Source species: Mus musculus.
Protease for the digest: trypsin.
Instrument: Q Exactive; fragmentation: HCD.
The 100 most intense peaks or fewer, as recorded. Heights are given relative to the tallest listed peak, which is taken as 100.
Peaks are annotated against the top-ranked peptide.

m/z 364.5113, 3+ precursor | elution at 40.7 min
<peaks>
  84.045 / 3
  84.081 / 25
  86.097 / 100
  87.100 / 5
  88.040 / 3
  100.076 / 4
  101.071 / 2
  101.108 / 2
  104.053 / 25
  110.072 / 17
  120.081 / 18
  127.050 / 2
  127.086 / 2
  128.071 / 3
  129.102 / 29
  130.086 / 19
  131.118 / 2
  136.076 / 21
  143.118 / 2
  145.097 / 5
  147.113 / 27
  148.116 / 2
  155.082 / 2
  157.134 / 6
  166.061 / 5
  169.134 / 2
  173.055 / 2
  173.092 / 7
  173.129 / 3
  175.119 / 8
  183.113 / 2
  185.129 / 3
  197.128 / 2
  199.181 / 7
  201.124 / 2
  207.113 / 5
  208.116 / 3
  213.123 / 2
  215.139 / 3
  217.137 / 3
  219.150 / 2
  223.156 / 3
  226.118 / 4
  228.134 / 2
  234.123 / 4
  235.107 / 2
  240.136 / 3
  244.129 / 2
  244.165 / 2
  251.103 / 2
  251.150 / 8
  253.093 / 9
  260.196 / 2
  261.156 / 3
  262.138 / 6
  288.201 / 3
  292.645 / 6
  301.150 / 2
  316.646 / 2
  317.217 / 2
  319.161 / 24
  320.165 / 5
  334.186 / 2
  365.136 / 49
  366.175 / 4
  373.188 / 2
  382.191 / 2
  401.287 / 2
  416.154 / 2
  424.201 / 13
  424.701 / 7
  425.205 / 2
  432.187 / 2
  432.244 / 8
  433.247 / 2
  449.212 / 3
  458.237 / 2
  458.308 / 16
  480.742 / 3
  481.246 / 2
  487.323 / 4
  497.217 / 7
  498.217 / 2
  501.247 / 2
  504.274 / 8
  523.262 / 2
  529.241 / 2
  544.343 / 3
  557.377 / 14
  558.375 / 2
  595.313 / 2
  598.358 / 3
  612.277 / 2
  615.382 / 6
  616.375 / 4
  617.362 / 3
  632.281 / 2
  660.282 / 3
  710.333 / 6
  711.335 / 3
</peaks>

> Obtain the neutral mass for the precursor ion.
The value is 1090.512 Da, the product of (m/z − 1.00728) and 3.

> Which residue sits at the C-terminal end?
It is lysine (K).

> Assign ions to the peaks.
y(1): 147.113
y(2): 262.138
y(3): 319.161
y(4): 432.244
y(5): 595.313
y(6): 710.333
y(7)++: 424.201
y(8)++: 480.742
b(3): 382.191
b(4): 497.217
b(5): 660.282
y(1)-H2O: 129.102
y(1)-NH3: 130.086
y(2)-H2O: 244.129
y(3)-H2O: 301.150
a(2): 217.137
a(5): 632.281
internal GD: 173.055
internal LH-CO: 223.156
internal LH: 251.150
internal HD: 253.093
internal LHD: 366.175
internal HDY: 416.154
internal LHDY: 529.241
imm K-NH3: 84.081
imm L/I: 86.097
imm D: 88.040
imm K: 101.108
imm M: 104.053
imm H: 110.072
imm Y: 136.076
imm L/I isotope: 87.100
y(1) isotope: 148.116
y(3) isotope: 320.165
y(7)++ isotope: 424.701
y(7)++ 2nd isotope: 425.205
y(4) isotope: 433.247
y(8)++ isotope: 481.246
b(4) isotope: 498.217
y(6) isotope: 711.335

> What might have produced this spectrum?
MLHDYIGDK
Chance of being right: 99%
Runners-up: none found

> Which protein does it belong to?
Puromycin-sensitive aminopeptidase (Npepps, Q11011), residues 448 to 456.